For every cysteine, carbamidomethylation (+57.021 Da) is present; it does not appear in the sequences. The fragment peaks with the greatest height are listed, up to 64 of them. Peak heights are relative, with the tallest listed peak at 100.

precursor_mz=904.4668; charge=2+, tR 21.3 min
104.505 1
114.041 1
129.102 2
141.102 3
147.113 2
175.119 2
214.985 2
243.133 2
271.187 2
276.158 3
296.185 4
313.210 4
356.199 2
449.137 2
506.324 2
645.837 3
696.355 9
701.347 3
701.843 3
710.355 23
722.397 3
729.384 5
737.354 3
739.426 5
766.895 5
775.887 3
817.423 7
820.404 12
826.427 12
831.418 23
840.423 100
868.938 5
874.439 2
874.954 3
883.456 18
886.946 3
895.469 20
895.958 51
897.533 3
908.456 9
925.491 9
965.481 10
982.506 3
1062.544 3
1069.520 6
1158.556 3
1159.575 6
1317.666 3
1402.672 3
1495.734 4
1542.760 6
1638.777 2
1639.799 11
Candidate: RRPLSEGEGPPGGELEK
Certainty: 0.99
Modified residues: none
Explained intensity: 58%
Backbone bonds with an ion: 9 of 16
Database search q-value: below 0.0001
Precursor neutral mass: 1806.919 Da
Identified fragments:
  129.102 y1-H2O
  147.113 y1
  243.133 int EL
  276.158 y2
  296.185 b2-NH3
  313.210 b2
  506.324 b4-NH3
  645.837 b13^2+
  701.347 b14-H2O^2+
  701.843 b14-NH3^2+
  710.355 b14^2+
  722.397 b6-NH3
  729.384 y7
  739.426 b6
  766.895 b15^2+
  817.423 y16-H2O^2+
  826.427 y8
  831.418 b16^2+
  883.456 y9
  895.469 precursor-H2O^2+
  895.958 precursor-NH3^2+
  908.456 b8-NH3
  925.491 b8
  965.481 b9-NH3
  982.506 b9
  1062.544 b10-NH3
  1069.520 y11
  1159.575 b11-NH3
  1402.672 b14-NH3
  1495.734 y15

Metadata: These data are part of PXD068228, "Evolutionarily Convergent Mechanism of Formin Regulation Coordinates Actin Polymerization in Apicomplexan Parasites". Species sampled: Toxoplasma gondii ME49. Recorded for this sample: strain: ME49; extract: in-gel tryptic digest. Digestion: trypsin. Acquisition instrument: Orbitrap Eclipse.